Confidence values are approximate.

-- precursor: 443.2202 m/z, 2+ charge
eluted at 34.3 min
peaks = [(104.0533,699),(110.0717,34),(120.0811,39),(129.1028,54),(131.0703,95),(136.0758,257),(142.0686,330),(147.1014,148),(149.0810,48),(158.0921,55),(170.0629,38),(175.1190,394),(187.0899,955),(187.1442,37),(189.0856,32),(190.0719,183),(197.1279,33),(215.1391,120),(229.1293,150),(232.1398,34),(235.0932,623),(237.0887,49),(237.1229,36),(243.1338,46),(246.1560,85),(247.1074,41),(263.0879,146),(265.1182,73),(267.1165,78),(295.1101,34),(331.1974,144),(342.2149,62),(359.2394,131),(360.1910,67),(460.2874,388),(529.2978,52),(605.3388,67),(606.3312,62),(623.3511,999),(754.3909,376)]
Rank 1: MMYTIAR (99%)
Theoretical neutral mass: 884.4248 Da | Error: +1.1 ppm | Explained intensity: 67% | Bonds covered: 6 of 6 | Measured neutral mass: 884.426 Da | Order not shown by the fragments: none
Fragment matches:
* 104.0533 = M immonium
* 136.0758 = Y immonium
* 158.0921 = y1-NH3
* 175.1190 = y1
* 187.1442 = internal TI-CO
* 197.1279 = internal TI-H2O
* 215.1391 = internal TI
* 229.1293 = y2-NH3
* 235.0932 = a2
* 237.1229 = internal YT-CO
* 246.1560 = y2
* 247.1074 = internal YT-H2O
* 263.0879 = b2
* 265.1182 = internal YT
* 267.1165 = internal MY-CO
* 295.1101 = internal MY
* 342.2149 = y3-NH3
* 359.2394 = y3
* 460.2874 = y4
* 605.3388 = y5-H2O
* 623.3511 = y5
* 754.3909 = y6

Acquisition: Organism of origin: Chlamydomonas reinhardtii. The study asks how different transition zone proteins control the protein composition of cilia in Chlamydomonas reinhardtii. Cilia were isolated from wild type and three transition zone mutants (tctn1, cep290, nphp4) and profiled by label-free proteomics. Sample conditions: strain: 21gr (CC-1690, mt+); genotype: wild type; material: cilia. Cleaved with trypsin. Tandem mass spectra were obtained on Q Exactive HF by means of HCD fragmentation.